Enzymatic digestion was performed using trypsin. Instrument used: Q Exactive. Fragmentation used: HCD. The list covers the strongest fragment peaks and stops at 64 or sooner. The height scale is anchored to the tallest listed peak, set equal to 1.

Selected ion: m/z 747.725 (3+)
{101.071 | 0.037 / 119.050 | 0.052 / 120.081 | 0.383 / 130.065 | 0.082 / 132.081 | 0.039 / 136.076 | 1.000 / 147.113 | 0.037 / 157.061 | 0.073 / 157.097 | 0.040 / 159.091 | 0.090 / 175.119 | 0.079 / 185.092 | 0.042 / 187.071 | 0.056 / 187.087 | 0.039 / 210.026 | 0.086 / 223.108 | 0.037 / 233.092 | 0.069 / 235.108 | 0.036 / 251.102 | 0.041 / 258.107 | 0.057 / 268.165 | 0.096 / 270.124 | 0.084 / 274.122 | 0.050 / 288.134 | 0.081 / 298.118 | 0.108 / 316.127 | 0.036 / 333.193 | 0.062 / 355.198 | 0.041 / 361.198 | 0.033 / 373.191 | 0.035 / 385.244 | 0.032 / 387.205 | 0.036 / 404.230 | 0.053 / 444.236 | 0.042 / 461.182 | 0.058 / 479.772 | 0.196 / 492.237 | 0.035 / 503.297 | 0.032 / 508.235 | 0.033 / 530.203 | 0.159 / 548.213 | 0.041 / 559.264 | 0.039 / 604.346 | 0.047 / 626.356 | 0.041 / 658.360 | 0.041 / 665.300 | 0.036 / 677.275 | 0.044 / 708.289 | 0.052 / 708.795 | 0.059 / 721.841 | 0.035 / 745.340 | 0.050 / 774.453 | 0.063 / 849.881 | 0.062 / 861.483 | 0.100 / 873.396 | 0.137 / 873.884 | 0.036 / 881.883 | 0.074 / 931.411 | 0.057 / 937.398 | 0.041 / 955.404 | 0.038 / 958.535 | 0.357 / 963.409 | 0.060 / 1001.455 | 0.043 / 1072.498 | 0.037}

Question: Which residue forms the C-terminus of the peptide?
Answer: K, lysine.

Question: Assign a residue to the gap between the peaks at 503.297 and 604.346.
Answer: Gap 101.049: threonine (T), residue mass 101.048.

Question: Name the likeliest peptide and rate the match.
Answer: ATLVC(+57.02)LISDFYPSGLTVAWK, near certain

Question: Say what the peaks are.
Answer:
147.113	y1 +K
333.193	y2 +W
404.230	y3 +A
503.297	y4 +V
604.346	y5 +T
774.453	y7 +GL
861.483	y8 +S
958.535	y9 +P
479.772	y9++
385.244	b4
658.360	b6 +C(+57.02)L
387.205	y3-NH3
268.165	b3-H2O
157.097	int PS-CO
185.092	int PS
274.122	int C(+57.02)L
355.198	int PSGL
373.191	int LVC(+57.02)
120.081	immonium F
136.076	immonium Y
159.091	immonium W

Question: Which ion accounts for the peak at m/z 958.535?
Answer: Identity of m/z 958.535: y9 - the last 9 residues (PSGLTVAWK), charge 1+.

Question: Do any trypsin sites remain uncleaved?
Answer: No.

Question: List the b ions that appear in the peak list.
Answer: b4 and b6.

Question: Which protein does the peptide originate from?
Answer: Ig lambda variable (A0A291NHA2), residues 159 to 178; it is shared, with other genes numbering 46.